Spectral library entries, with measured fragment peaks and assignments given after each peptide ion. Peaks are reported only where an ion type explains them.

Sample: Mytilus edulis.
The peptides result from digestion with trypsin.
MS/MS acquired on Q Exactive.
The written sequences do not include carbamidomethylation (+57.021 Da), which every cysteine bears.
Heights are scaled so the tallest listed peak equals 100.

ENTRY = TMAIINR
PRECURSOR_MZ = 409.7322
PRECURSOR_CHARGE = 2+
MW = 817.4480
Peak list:
[74.060, 10] "a1"
[86.097, 100] "L/I immonium"
[87.055, 4] "N immonium"
[104.053, 4] "M immonium"
[175.119, 19] "y1"
[205.100, 25] "a2"
[233.095, 10] "b2"
[272.135, 5] "y2-NH3"
[402.246, 9] "y3"
[515.330, 11] "y4"
[586.366, 38] "y5"
Estimated confidence: firm

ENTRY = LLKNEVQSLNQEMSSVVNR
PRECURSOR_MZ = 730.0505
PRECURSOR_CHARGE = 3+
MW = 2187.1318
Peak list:
[157.060, 11] "int. SS-H2O"
[175.071, 23] "int. SS"
[175.118, 50] "y1"
[199.180, 27] "a2"
[201.122, 19] "int. SL"
[226.081, 10] "int. NE-H2O"
[244.091, 17] "int. NE"
[343.160, 11] "int. NEV"
[388.227, 20] "y3"
[516.245, 11] "y9-H2O++"
[574.337, 32] "y5"
[598.353, 10] "b5"
[661.361, 86] "y6"
[697.418, 11] "b6"
[792.401, 100] "y7"
[808.446, 18] "b7-NH3"
[912.505, 11] "b8"
[921.441, 54] "y8"
[1032.480, 10] "y9-NH3"
[1049.493, 36] "y9"
[1163.549, 39] "y10"
Estimated confidence: firm